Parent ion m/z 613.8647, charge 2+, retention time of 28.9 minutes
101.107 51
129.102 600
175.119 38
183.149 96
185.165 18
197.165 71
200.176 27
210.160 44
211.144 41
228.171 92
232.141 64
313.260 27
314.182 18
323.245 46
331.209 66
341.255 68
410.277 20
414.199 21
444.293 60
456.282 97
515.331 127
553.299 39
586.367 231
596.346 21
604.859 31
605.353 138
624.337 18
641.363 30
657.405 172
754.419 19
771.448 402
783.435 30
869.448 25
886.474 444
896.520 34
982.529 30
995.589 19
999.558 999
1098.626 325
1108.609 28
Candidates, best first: {"KVLDNAAAIVGR": 0.99}
Molecular formula: C53H95N17O16
Calculated monoisotopic mass: 1225.7143 Da
Mass error: +0.5 ppm
Share of listed intensity explained: 82%
Bonds covered: 11 of 11
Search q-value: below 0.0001
Measured neutral mass: 1225.715 Da
Stretches of unproven order: none
Marked peaks:
999.56	y(10)
886.47	y(9)
771.45	y(8)
1098.63	y(11)
586.37	y(6)
657.41	y(7)
605.35	precursor-NH3^2
515.33	y(5)
456.28	b(4)
228.17	b(2)
341.26	b(3)
331.21	y(3)
232.14	y(2)
444.29	y(4)
101.11	a(1)
323.25	b(3)-H2O
210.16	b(2)-H2O
211.14	b(2)-NH3
553.30	b(5)-NH3
175.12	y(1)
896.52	b(9)
604.86	precursor-H2O^2
982.53	y(10)-NH3
783.44	b(8)
641.36	b(6)
200.18	a(2)
313.26	a(3)
869.45	y(9)-NH3
414.20	int LDNA
754.42	y(8)-NH3
995.59	b(10)
624.34	b(6)-NH3
314.18	y(3)-NH3

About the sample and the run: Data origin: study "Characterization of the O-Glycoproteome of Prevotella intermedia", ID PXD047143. This sample is of Prevotella intermedia ATCC 25611 = DSM 20706 origin. Sample details: strain: ATCC 25611. Proteins were proteolysed with trypsin. The instrument used was Orbitrap Fusion Lumos.